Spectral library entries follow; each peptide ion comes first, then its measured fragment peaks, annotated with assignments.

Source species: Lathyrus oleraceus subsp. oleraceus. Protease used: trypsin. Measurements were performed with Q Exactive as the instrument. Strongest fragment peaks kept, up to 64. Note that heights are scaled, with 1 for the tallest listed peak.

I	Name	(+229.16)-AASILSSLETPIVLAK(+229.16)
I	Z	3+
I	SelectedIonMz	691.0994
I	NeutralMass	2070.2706
110.072 -> 0.055
120.081 -> 0.076
136.076 -> 0.058
173.129 -> 0.066 int(SI-CO)
183.113 -> 0.032 int(SI-H2O)
183.149 -> 0.402 int(PI-CO)
185.092 -> 0.034
185.165 -> 0.039 int(IV-CO)
201.123 -> 0.066 int(SI)
211.144 -> 0.294 int(PI)
213.087 -> 0.069
213.160 -> 0.031 int(IV)
230.170 -> 0.428 cleaved tag
243.134 -> 0.058 int(LE)
248.181 -> 0.049
252.134 -> 0.043
253.247 -> 0.513
255.254 -> 0.575
257.260 -> 0.476
259.269 -> 0.469
270.145 -> 0.043
273.212 -> 0.060 a1
301.207 -> 0.103 b1
310.212 -> 0.139 int(PIV)
312.192 -> 0.034 int(TPI)
343.254 -> 0.033
351.312 -> 0.037
372.244 -> 0.141 b2
376.276 -> 0.593 y1
377.738 -> 0.062
431.282 -> 0.040 a3
441.267 -> 0.049 b3-H2O
447.313 -> 0.688 y2
459.277 -> 0.568 b3
489.360 -> 0.036
527.259 -> 0.032
539.375 -> 0.031
544.366 -> 0.145 a4
554.352 -> 0.061 b4-H2O
559.395 -> 0.033
560.397 -> 0.707 y3
572.361 -> 1.000 b4
657.450 -> 0.036 a5
659.465 -> 0.556 y4
685.445 -> 0.564 b5
738.475 -> 0.029
749.407 -> 0.043
754.468 -> 0.179 b6-H2O
772.477 -> 0.283 b6
772.550 -> 0.105 y5
823.486 -> 0.161
831.518 -> 0.061 a7
841.498 -> 0.635 b7-H2O
859.508 -> 0.355 b7
869.519 -> 0.033
869.602 -> 0.285 y6
944.598 -> 0.058 a8
954.584 -> 0.054 b8-H2O
972.592 -> 0.109 b8
1099.700 -> 0.027 y8
1101.637 -> 0.209 b9
1184.678 -> 0.044 b10-H2O
1202.684 -> 0.053 b10
1445.752 -> 0.029
//
Match confidence: very high

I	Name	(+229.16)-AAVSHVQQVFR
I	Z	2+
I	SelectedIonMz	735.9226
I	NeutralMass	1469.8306
110.072 -> 0.263 immonium H
120.081 -> 0.045 immonium F
158.092 -> 0.048 y1-NH3
175.119 -> 0.242 y1
188.160 -> 0.088
209.140 -> 0.038 int(HV-CO)
225.098 -> 0.103 int(SH)
228.134 -> 0.078 int(VQ)
230.170 -> 0.534 cleaved tag
237.135 -> 0.040 int(HV)
240.098 -> 0.042
253.245 -> 0.607
255.258 -> 0.614
257.124 -> 0.085 int(QQ)
257.261 -> 0.675
259.267 -> 0.714
273.212 -> 0.213 a1
301.207 -> 0.288 b1
305.161 -> 0.105 y2-NH3
322.187 -> 0.073 y2
324.167 -> 0.127 int(VSH)
339.166 -> 0.058
339.200 -> 0.152 b5-H2O++
344.249 -> 0.146 a2
356.192 -> 0.122 int(VQQ)
372.244 -> 0.492 b2
395.204 -> 0.056 int(AVSH)
406.252 -> 0.078
421.255 -> 0.066 y3
443.317 -> 0.113 a3
447.770 -> 0.045
452.225 -> 0.062 int(SHVQ)
455.262 -> 0.045 int(VQQV)
470.282 -> 0.106
471.313 -> 0.333 b3
530.351 -> 0.045 a4
537.275 -> 0.055
540.336 -> 0.107 b4-H2O
558.345 -> 0.490 b4
580.283 -> 0.052
637.346 -> 0.050
667.410 -> 0.306 a5
677.372 -> 0.110 y5
679.353 -> 0.101
695.403 -> 1.000 b5
776.440 -> 0.151 y6
794.471 -> 0.339 b6
896.472 -> 0.061 y7-NH3
913.503 -> 0.182 y7
922.527 -> 0.438 b7
1000.534 -> 0.367 y8
1022.599 -> 0.127 a8
1050.587 -> 0.303 b8
1081.567 -> 0.054
1099.603 -> 0.173 y9
1170.639 -> 0.265 y10
1241.680 -> 0.225
1296.692 -> 0.138
1298.697 -> 0.040
1312.717 -> 0.206
1313.715 -> 0.906
1315.719 -> 0.250
1316.722 -> 0.304
1470.838 -> 0.873 precursor
//
Match confidence: very high

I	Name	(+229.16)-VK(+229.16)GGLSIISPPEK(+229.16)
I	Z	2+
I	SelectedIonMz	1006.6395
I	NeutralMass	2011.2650
145.889 -> 0.017
157.097 -> 0.020
158.136 -> 0.018
173.150 -> 0.031
175.156 -> 0.026
186.723 -> 0.018
188.160 -> 0.057
202.956 -> 0.017
212.114 -> 0.018
230.170 -> 0.805 cleaved tag
253.247 -> 0.765
257.260 -> 0.913
259.269 -> 0.808
301.244 -> 0.086 a1
310.023 -> 0.026
313.243 -> 0.023
317.259 -> 0.022
324.154 -> 0.026 int(PPE)
324.637 -> 0.023
329.239 -> 0.094 b1
331.253 -> 0.028
336.494 -> 0.027
342.165 -> 0.034
376.275 -> 0.303 y1
384.274 -> 0.023
447.254 -> 0.027
500.831 -> 0.095 b6++
505.320 -> 0.048 y2
541.296 -> 0.071
543.378 -> 0.055
548.366 -> 0.032 b7-H2O++
557.373 -> 0.094 b7++
584.198 -> 0.029
602.371 -> 0.227 y3
648.425 -> 0.178 b9-H2O++
658.498 -> 0.034 a2
672.420 -> 0.030
686.496 -> 0.153 b2
698.419 -> 0.044
699.424 -> 1.000 y4
743.517 -> 0.054 b3
786.456 -> 0.265 y5
800.539 -> 0.078 b4
852.850 -> 0.037
877.120 -> 0.034
885.628 -> 0.097 a5
899.545 -> 0.051 y6
913.623 -> 0.138 b5
972.665 -> 0.086 a6
982.654 -> 0.046 b6-H2O
1000.655 -> 0.279 b6
1085.744 -> 0.126 a7
1095.732 -> 0.071 b7-H2O
1113.742 -> 0.373 b7
1198.831 -> 0.105 a8
1226.826 -> 0.306 b8
1285.860 -> 0.069 a9
1295.852 -> 0.055 b9-H2O
1313.861 -> 0.349 b9
1684.043 -> 0.137 y12
1853.163 -> 0.085
1854.155 -> 0.205
1857.150 -> 0.067
2012.284 -> 0.706 precursor
//
Match confidence: very high